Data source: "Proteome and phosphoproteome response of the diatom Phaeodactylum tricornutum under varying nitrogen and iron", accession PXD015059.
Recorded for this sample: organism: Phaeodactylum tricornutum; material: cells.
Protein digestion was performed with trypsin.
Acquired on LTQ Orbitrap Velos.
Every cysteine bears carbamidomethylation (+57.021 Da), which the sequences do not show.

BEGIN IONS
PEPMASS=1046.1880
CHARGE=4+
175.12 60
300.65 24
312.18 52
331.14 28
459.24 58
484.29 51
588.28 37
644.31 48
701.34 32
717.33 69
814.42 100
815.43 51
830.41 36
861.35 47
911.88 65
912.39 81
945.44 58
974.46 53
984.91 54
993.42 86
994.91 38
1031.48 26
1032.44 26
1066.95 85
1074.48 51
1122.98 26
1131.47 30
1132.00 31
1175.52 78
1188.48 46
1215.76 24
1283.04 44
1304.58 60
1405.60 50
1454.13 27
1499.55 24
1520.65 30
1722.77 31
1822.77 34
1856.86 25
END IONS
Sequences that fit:
  KNQLCGLCGNNDDESTNEFYTSDNTETEDIEEFHR | high
Bond coverage: 23 of 34; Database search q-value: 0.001
Annotation:
175.12 y1
312.18 y2
459.24 y3
588.28 y4
717.33 y5
830.41 y6
945.44 y7
1074.48 y8
1175.52 y9
1304.58 y10
1405.60 y11
861.35 y14(2+)
1822.77 y15
911.88 y15(2+)
993.42 y16(2+)
1066.95 y17(2+)
1131.47 y18(2+)
1188.48 y19(2+)
484.29 b4
644.31 b5
701.34 b6
814.42 b7
974.46 b8
1031.48 b9
984.91 y16-17(2+)
1122.98 y18-17(2+)
331.14 int(LCG)